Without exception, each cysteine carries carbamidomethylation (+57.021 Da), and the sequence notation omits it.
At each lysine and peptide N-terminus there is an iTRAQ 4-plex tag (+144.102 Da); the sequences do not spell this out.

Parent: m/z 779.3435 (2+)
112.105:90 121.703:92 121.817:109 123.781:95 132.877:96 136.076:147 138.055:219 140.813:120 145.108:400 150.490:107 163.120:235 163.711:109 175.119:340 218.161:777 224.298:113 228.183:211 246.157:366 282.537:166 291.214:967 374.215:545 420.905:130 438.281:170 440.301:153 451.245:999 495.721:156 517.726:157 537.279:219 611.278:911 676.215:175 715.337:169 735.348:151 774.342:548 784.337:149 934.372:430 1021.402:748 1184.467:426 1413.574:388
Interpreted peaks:
* 136.076 = immonium Y
* 145.108 = intact tag
* 218.161 = a1
* 246.157 = b1
* 291.214 = y1
* 374.215 = b2
* 451.245 = y2
* 537.279 = b3
* 611.278 = y3
* 774.342 = y4
* 784.337 = b5
* 934.372 = y5
* 1021.402 = y6
* 1184.467 = y7
Proposed peptide: TQYSCYCCK - 99%
Theoretical neutral mass: 1556.6665 Da
Mass error: +3.8 ppm
Bond coverage: 8 of 8
Stretches of unproven order: none

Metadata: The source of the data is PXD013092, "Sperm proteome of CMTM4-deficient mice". The analysed material came from Mus musculus. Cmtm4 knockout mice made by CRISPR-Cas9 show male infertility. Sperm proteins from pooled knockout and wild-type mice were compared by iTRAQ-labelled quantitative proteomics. The protease used was trypsin. Data were collected on Q Exactive.